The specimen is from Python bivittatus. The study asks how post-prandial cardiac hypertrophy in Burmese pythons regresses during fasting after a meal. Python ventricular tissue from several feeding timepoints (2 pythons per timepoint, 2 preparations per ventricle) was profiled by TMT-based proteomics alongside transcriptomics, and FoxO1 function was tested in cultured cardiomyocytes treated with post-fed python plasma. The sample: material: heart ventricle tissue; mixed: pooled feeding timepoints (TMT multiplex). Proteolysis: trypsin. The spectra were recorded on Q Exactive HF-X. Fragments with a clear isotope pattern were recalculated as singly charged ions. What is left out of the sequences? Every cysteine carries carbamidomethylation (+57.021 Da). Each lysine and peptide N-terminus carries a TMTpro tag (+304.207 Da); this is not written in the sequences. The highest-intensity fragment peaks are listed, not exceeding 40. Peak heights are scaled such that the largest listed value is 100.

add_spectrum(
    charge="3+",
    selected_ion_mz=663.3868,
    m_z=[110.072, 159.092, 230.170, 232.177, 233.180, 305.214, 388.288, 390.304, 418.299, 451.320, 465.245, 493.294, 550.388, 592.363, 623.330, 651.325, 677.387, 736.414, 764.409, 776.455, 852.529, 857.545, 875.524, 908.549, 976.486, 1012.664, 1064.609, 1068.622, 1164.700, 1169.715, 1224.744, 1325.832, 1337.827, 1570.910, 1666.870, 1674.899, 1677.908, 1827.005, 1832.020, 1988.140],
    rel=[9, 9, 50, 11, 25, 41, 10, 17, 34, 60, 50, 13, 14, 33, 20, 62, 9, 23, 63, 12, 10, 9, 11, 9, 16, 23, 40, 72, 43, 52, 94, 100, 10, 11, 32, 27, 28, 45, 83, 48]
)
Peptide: CWIPDEKK (almost certain)
Modifications: only the fixed ones
Molecular formula: C72[13C]21H149N15[15N]6O23S
Precursor mass error: +0.2 ppm
Share of listed intensity explained: 39%
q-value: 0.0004
Protein match: Myosin heavy chain, cardiac muscle isoform isoform X3 (LOC103050634, A0A9F2QWV4)
Taxon: Python bivittatus
Order not fixed by the main ion series: P4-D5, E6-K7
Matched peaks:
451.320: y1
1012.664: y3
1224.744: y5
1337.827: y6
465.245: b1
651.325: b2
764.409: b3
976.486: b5
623.330: a2
736.414: a3
1988.140: parent
159.092: W immonium
305.214: cleaved tag